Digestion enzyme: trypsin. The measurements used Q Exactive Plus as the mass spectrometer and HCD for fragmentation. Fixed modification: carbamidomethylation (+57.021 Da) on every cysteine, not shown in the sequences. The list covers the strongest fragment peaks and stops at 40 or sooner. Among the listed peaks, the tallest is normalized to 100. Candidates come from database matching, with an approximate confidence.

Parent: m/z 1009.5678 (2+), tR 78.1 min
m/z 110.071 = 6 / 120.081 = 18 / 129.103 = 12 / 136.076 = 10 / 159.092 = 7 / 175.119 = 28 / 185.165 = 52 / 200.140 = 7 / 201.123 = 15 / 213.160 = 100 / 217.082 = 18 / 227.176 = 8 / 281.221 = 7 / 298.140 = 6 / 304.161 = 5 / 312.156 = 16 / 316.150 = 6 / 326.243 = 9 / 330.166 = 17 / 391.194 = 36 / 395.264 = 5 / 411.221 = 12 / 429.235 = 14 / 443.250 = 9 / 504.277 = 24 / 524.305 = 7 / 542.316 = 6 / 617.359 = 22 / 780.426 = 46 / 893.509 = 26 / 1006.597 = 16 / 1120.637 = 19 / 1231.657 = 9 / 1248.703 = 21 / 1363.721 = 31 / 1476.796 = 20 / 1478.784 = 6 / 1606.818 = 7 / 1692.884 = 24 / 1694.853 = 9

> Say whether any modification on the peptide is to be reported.
No reportable modification.

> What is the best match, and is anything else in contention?
VLISELDQNLIYLLSER
Conf.: 99%

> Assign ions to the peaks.
213.160 = b2, 185.165 = a2, 780.426 = y6, 391.194 = y3, 1363.721 = y11, 175.119 = y1, 893.509 = y7, 1692.884 = y14, 504.277 = y4, 617.359 = y5, 1248.703 = y10, 1476.796 = y12, 1120.637 = y9, 217.082 = internal SE, 330.166 = internal ISE, 312.156 = internal ISE-H2O, 1006.597 = y8, 201.123 = internal IS, 136.076 = imm. Y, 326.243 = b3, 1231.657 = y10-NH3, 443.250 = internal LISE, 227.176 = internal LI, 524.305 = b5-H2O, 542.316 = b5, 395.264 = b4-H2O, 304.161 = y2